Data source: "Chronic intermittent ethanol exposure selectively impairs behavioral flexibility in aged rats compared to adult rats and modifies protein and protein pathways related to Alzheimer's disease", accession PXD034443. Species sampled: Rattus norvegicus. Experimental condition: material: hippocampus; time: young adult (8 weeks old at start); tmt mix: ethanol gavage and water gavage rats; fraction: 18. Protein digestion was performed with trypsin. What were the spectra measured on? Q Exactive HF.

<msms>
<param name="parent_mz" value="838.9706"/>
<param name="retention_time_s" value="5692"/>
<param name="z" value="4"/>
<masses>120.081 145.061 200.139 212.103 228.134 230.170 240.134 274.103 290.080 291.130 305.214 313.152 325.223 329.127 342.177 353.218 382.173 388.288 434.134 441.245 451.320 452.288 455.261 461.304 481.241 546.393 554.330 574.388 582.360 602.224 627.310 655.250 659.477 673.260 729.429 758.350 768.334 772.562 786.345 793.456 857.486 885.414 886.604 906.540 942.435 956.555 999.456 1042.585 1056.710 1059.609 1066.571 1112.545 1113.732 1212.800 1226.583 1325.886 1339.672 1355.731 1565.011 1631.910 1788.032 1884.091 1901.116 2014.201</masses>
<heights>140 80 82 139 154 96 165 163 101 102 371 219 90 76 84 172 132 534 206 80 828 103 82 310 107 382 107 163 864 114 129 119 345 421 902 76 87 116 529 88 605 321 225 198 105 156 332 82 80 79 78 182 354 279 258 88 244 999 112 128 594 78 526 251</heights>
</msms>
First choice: SGEC[+57.0215]PAAIVGGINLLLK[+304.2071]PNTSVQFMK[+304.2071] (confidence 99%)
Formula: C137[13C]14H252N34[15N]4O42S2
Calculated monoisotopic mass: 3351.8544 Da
Precursor error: -0.3 ppm
Intensity explained: 77%
Bonds covered: 20 of 25
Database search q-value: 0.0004
Source protein: Fatty acid synthase (Fasn, P12785)
Location: 177-202
Taxon: Rattus norvegicus
Measured neutral mass: 3351.853 Da
Order not fixed by the main ion series: S1-G2, P5-A6, P18-S21
Explained peaks:
m/z 120.081: F immonium
m/z 145.061: b2
m/z 200.139: internal IN-28
m/z 212.103: internal PN
m/z 228.134: internal IN
m/z 240.134: internal PAA
m/z 274.103: b3
m/z 290.080: internal EC[+57.0215]
m/z 305.214: intact tag
m/z 313.152: internal PNT
m/z 329.127: internal C[+57.0215]PA
m/z 342.177: internal GGIN
m/z 353.218: internal PAAI
m/z 434.134: b4
m/z 451.320: y1
m/z 452.288: internal PAAIV
m/z 546.393: internal LK[+304.2071]
m/z 582.360: y2
m/z 602.224: b6
m/z 627.310: internal PNTSVQ
m/z 655.250: b7-18
m/z 659.477: internal LLK[+304.2071]
m/z 673.260: b7
m/z 729.429: y3
m/z 758.350: a8
m/z 768.334: b8-18
m/z 772.562: internal LLLK[+304.2071]
m/z 786.345: b8
m/z 857.486: y4
m/z 885.414: b9
m/z 942.435: b10
m/z 956.555: y5
m/z 999.456: b11
m/z 1112.545: b12
m/z 1226.583: b13
m/z 1339.672: b14
m/z 1355.731: y9
m/z 1788.032: y10
m/z 1884.091: y11-17
m/z 1901.116: y11
m/z 2014.201: y12